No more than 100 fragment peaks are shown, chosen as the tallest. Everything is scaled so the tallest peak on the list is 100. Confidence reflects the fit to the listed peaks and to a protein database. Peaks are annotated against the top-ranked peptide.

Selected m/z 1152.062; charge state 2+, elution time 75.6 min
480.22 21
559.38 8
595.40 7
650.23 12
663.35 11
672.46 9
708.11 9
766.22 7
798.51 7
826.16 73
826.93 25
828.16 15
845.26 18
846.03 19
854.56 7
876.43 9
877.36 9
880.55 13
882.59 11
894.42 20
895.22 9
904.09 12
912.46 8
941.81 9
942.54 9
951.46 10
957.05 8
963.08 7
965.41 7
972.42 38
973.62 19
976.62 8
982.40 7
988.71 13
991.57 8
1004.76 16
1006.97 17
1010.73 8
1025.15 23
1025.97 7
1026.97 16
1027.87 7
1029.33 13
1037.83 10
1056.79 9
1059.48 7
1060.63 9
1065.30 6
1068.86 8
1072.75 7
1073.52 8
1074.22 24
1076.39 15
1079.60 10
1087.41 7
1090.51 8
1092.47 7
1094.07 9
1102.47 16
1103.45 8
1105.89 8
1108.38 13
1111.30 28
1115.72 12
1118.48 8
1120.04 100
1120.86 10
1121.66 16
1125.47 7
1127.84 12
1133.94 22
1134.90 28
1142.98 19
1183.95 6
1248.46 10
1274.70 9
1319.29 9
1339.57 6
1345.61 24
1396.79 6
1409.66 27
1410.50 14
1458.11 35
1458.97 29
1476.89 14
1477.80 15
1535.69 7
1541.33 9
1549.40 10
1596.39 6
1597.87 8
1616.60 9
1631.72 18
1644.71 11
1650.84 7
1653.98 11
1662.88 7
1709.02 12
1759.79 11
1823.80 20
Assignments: y4 = 480.22; y5 = 595.40; y7 = 894.42; y10 = 1274.70; y13 = 1631.72; y18^2 = 1074.22; b5 = 559.38; b6 = 672.46; b8 = 882.59; b12 = 1409.66; b13^2 = 798.51; b15 = 1823.80; y7-H2O = 876.43; y7-NH3 = 877.36; y16-H2O^2 = 972.42; a8 = 854.56; precursor-H2O^2 = 1142.98; y7 M+1 = 895.22; b12 M+1 = 1410.50
ID: RSVSELPIM[Oxidation]HQDWLN[Deamidated]GKEF
Conf.: 0.99
Alternative assignments: none
Modifications: oxidation on M9 and deamidation on N15 | Elemental formula: C102H155N27O32S | Calculated monoisotopic mass: 2302.1052 Da | Share of listed intensity explained: 20% | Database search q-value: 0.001 | Precursor neutral mass: 2302.109 Da | Stretches of unproven order: S2-E5, P7-I8, H10-D12, G16-F19

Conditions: This sample is of Homo sapiens origin. Conditions of this sample: method: Orbitrap Fusion Lumos, chymotrypsin digest, CID. Digestion enzyme: chymotrypsin. Fragmentation used: CID. Fragment masses are of low resolution, good to about 0.5 m/z.